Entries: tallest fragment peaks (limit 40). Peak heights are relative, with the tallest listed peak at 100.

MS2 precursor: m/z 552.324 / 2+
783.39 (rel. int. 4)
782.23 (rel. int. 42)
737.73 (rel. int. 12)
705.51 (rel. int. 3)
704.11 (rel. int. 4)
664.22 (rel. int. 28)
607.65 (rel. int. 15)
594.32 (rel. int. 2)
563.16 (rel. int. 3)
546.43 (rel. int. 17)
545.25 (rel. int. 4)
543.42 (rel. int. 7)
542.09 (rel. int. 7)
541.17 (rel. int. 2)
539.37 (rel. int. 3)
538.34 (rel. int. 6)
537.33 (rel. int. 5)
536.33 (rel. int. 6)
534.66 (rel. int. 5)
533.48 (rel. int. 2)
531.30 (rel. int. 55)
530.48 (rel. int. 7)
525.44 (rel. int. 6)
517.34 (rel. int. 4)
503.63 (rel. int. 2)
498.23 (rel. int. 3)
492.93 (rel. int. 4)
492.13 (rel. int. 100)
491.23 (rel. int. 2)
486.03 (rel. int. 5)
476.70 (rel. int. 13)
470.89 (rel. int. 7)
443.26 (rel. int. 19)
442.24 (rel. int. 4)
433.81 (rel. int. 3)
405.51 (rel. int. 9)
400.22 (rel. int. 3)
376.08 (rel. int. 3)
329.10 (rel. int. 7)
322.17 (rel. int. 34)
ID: (+229.16)-GLPGIDFR
ID confidence: probable, 85%
Runners-up: something else (outside chance, 15%)
Mods: a TMT 6/10/11-plex tag on the N-terminus
Formula: C48[13C]4H83N12[15N]O13
Matched intensity: 19%
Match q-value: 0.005
Precursor neutral mass: 1102.633 Da
Matched peaks:
m/z 322.17: y2 +FR
m/z 400.22: b2 +(+229.16)-GL
m/z 782.23: b6
m/z 536.33: b4-H2O
m/z 783.39: b6 isotope

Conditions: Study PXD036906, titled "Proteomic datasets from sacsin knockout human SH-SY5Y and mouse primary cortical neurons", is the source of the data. The sample is from Mus musculus. Digested with trypsin. The data were collected using CID fragmentation. The fragment scans are low resolution (about ±0.5 m/z).